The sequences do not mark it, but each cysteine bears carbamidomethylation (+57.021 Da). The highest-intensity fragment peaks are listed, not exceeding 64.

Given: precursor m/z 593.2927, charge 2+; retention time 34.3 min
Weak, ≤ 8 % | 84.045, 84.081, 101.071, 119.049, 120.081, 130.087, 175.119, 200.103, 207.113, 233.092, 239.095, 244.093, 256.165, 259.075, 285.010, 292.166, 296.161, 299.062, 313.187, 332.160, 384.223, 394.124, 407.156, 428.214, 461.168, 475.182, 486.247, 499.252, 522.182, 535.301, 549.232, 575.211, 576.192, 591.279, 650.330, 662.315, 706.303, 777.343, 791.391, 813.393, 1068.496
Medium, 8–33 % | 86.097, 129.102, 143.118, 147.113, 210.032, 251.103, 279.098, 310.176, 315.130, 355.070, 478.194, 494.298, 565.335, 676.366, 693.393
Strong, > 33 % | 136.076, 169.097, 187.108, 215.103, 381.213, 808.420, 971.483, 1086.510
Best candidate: VDYDQAIAYK (prob. 99%)
Formula: C54H80N12O18
Theoretical neutral mass: 1184.5714 Da
Intensity explained: 81%
From protein: 4-alpha-glucanotransferase (malQ, P72785)
Ions assigned: immonium Y (136.076), b(2)+ (215.103), y(8)+ (971.483), a(2)+ (187.108), y(7)+ (808.420), y(3)+ (381.213), y(9)+ (1086.510), y(1)+ (147.113), y(6)+ (693.393), y(2)+ (310.176), immonium L/I (86.097), y(5)+ (565.335), y(4)+ (494.298), int DY-CO (251.103), int DY (279.098), y(6)-NH3+ (676.366), y(1)-H2O+ (129.102), int YDQA (478.194), int DQA (315.130), y(1)-NH3+ (130.087), int DQ (244.093), int DQAI (428.214), immonium K-NH3 (84.081), int YDQ (407.156), int DYD (394.124), immonium Q (101.071), int QAI (313.187), immonium Q-NH3 (84.045), int AIA (256.165), y(8)++ (486.247), int QA (200.103), y(9)-H2O+ (1068.496), y(7)-NH3+ (791.391), y(2)-H2O+ (292.166), b(4)-H2O+ (475.182), int DYDQ (522.182), int QAIA (384.223)

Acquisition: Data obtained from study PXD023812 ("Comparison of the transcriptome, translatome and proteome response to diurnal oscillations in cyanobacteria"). The sample under study is from Synechocystis sp. PCC 6803 substr. GT-I. Recorded for this sample: strain: PCC 6803 substrain GT-I; material: cells; medium: BG-11; setting: turbidostat photobioreactor, artificial day-night light regime, 7% CO2. Peptides were generated by digestion with trypsin. Instrument = Q Exactive HF; fragmentation = HCD.